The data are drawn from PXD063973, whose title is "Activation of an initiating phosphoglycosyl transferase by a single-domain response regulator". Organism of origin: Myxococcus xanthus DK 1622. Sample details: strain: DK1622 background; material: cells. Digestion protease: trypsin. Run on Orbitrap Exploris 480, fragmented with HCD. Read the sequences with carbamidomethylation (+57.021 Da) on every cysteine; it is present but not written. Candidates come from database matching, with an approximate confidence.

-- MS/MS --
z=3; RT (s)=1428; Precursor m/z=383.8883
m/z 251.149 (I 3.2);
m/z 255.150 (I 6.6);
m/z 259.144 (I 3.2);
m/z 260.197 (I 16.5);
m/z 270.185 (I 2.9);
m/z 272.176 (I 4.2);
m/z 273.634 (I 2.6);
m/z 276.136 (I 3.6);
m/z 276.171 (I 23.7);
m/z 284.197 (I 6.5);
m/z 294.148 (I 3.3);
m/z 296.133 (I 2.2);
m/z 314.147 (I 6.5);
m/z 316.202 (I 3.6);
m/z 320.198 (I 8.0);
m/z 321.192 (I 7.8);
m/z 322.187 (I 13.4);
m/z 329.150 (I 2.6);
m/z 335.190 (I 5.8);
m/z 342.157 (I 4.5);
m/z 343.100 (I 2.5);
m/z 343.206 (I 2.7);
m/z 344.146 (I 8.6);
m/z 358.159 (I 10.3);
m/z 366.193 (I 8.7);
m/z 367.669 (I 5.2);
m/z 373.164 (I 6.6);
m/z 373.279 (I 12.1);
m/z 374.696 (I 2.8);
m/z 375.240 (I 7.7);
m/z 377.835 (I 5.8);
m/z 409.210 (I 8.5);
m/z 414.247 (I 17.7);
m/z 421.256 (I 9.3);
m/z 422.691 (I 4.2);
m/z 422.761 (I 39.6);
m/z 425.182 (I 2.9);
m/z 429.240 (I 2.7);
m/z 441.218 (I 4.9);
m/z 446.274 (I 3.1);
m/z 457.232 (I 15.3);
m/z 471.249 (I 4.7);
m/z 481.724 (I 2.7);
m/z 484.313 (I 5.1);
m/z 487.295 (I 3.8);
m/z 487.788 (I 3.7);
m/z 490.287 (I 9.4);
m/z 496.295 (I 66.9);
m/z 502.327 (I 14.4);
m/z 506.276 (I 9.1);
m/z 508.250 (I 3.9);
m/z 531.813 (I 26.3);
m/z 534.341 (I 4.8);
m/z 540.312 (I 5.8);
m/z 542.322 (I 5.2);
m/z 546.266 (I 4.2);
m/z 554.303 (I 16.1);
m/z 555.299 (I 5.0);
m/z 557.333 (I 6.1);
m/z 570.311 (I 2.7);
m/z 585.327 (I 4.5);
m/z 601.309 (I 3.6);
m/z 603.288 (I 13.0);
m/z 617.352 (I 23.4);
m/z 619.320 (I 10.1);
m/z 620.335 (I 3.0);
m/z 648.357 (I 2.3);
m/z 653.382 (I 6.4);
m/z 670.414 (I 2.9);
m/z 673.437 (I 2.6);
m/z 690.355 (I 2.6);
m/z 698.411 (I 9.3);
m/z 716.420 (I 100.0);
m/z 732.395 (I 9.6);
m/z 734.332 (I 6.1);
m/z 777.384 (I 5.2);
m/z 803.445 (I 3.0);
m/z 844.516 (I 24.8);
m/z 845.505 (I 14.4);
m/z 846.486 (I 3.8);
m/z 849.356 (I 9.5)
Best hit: SAFKVDELIK
Confidence: 0.99
Modified residues: none
Calculated mass: 1148.6441 Da
Precursor error: -0.9 ppm
Matched intensity: 57%
Bond coverage: 8 of 9
Organism: Myxococcus xanthus
Residues the ladder does not order: I9-K10
Explained peaks: 260.197 = y2+; 276.171 = internal FK; 344.146 = internal VDE; 358.159 = internal DEL; 373.279 = y3+; 375.240 = internal FKV; 414.247 = y7-NH3++; 422.761 = y7++; 446.274 = internal AFKV; 457.232 = internal VDEL; 471.249 = internal DELI; 484.313 = y4-H2O+; 487.295 = y8-H2O++; 487.788 = y8-NH3++; 496.295 = y8++; 502.327 = y4+; 531.813 = y9++; 617.352 = y5+; 698.411 = y6-H2O+; 716.420 = y6+; 777.384 = b7+; 844.516 = y7+